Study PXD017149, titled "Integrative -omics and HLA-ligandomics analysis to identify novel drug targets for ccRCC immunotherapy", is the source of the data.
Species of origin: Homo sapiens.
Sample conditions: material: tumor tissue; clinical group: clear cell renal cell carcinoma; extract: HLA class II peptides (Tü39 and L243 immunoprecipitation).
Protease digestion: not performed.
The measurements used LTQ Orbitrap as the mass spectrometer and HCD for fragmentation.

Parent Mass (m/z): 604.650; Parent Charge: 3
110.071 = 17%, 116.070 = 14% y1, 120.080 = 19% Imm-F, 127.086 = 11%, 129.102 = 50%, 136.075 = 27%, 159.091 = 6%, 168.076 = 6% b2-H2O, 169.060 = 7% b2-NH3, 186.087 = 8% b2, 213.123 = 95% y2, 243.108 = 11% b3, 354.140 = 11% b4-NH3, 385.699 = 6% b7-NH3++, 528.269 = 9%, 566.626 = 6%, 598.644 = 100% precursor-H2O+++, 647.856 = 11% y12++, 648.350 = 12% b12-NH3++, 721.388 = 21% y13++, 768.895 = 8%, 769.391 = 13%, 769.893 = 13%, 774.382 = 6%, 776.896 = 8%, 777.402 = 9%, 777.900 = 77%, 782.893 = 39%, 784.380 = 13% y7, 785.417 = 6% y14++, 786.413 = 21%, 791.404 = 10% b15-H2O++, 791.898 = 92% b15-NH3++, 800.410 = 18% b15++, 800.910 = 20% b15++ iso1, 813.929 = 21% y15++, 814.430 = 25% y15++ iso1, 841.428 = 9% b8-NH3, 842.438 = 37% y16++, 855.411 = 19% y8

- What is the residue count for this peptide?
  A total of 17 residues.

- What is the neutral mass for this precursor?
  1810.928 Da, where the mass equals 3 times (m/z − 1.00728).

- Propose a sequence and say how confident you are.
  QGGQFLRAVAQRCPSPP
P(correct): 99%

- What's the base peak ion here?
  The ion at m/z 598.644 is precursor-H2O+++, corresponding to the whole peptide after loss of water.

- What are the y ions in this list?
  y1, y2, y7, y8, y12, y13, y14, y15 and y16.

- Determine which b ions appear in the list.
  b2, b3 and b15.